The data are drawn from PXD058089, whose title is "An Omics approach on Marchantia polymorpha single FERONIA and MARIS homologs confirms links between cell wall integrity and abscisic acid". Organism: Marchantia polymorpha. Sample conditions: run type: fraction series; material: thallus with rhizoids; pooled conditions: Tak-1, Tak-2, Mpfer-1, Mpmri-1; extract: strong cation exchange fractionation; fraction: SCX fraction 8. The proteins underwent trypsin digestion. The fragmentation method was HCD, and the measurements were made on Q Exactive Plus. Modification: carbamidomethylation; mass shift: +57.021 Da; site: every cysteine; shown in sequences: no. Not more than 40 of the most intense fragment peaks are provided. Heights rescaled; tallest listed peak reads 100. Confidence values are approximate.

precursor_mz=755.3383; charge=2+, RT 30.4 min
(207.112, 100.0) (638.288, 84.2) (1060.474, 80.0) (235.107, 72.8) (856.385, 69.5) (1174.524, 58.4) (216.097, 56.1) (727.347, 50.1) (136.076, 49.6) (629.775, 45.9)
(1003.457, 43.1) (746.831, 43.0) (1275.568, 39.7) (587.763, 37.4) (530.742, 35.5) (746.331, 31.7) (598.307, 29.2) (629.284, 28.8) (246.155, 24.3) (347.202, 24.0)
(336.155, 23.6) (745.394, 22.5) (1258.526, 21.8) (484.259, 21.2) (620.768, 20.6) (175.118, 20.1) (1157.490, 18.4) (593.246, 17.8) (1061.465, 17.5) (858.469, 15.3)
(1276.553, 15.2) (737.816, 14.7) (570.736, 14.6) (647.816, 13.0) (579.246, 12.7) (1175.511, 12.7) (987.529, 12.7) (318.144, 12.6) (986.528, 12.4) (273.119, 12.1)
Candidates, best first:
1. AYTNGFEENHTAR (99%)
Calculated mass: 1508.6644 Da
Precursor mass error: -1.6 ppm
Intensity explained: 86%
Order not fixed by the main ion series: A1-Y2
Explained peaks: 136.08 = imm Y; 175.12 = y1+; 207.11 = a2+; 216.10 = int TN; 235.11 = b2+; 246.16 = y2+; 273.12 = int TNG; 318.14 = b3-H2O+; 336.16 = b3+; 347.20 = y3+; 484.26 = y4+; 530.74 = y9++; 579.25 = y10-NH3++; 587.76 = y10++; 598.31 = y5+; 629.28 = y11-H2O++; 629.78 = y11-NH3++; 638.29 = y11++; 727.35 = y6+; 746.33 = precursor-H2O++; 746.83 = precursor-NH3++; 856.39 = y7+; 1003.46 = y8+; 1060.47 = y9+; 1157.49 = y10-NH3+; 1174.52 = y10+; 1258.53 = y11-NH3+; 1275.57 = y11+